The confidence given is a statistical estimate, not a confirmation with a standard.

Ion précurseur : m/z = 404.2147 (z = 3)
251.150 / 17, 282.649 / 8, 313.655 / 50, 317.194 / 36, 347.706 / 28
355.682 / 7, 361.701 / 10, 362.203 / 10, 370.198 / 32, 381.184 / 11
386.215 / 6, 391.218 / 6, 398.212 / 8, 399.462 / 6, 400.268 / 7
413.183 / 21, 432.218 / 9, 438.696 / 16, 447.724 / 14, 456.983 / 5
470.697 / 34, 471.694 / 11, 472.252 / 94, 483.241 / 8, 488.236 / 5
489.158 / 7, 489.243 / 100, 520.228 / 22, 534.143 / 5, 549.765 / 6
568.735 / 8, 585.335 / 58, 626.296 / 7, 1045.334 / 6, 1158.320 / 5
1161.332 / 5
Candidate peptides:
* SRLDLHGDAAR (99%)
Chemical formula: C49H83N19O17
Precursor error: +0.7 ppm
Bond coverage: 6 of 10
Protein's organism: Myxococcus xanthus
Precursor neutral mass: 1209.622 Da
Residues whose order the peaks leave open: S1-D4, A10-R11
Assignments:
251.150	int(LH)
313.655	y6^2
317.194	y3
361.701	b6^2
370.198	y7^2
398.212	prec-H2O^3
432.218	y4
447.724	b8^2
472.252	b4
483.241	b9^2
489.243	y5
585.335	b5
626.296	y6

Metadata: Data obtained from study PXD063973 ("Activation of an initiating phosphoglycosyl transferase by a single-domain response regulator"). The sample comes from Myxococcus xanthus DK 1622. Recorded for this sample: strain: DK1622 background; material: cells. enzyme=trypsin. Mass spectrometer: Orbitrap Exploris 480. Fragmentation method: HCD.